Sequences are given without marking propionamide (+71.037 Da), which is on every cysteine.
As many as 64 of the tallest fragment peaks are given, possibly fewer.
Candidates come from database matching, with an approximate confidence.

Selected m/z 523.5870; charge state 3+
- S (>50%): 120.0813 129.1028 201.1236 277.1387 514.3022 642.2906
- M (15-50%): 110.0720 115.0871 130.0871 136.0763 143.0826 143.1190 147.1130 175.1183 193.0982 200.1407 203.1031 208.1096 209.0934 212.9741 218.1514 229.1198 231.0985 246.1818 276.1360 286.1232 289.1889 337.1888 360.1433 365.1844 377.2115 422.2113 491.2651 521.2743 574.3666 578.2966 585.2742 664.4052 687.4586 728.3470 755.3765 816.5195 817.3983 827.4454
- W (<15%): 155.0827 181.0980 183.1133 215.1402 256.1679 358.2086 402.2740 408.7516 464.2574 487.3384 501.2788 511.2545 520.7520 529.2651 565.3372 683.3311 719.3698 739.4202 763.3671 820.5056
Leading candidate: AALDGTPGMIGYGM(ox)AK
Certainty: 99%
Alternative assignments: none close
Elemental formula: C67H109N17O22S2
Mass error: +1.1 ppm
Intensity explained: 41%
Cleavages seen: 11 of 15
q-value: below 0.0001
Protein match: Dihydropteridine reductase (QDPR, Q3T0Z7)
Location: 137-152
Protein's organism: Bos taurus
Neutral mass: 1567.739 Da
Stretches of unproven order: D4-T6, P7-G8
Fragment assignments: y_1 147.1130, y_2 218.1514, y_3 365.1844, y_4 422.2113, y_5 585.2742, y_6 642.2906, y_7 755.3765, y_10^2+ 520.7520, b_2 143.0826, b_3 256.1679, b_6 529.2651, b_8 683.3311, y_1-18 129.1028, y_1-17 130.0871, y_2-18 200.1407, y_2-17 201.1236, y_4-64 358.2086, y_5-64 521.2743, y_6-64 578.2966, b_6-18 511.2545, a_2 115.0871, internal PGM 286.1232, imm(Y) 136.0763

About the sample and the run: The material is from Bos taurus. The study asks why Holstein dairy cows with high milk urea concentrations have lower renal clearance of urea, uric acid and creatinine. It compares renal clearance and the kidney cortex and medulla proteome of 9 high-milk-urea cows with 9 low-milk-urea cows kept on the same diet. Conditions of this sample: strain: German Holstein; material: kidney cortex and medulla; medium: total mixed ration, 15% crude protein. Proteolytic enzyme: trypsin. Instrument for these spectra: Q Exactive HF.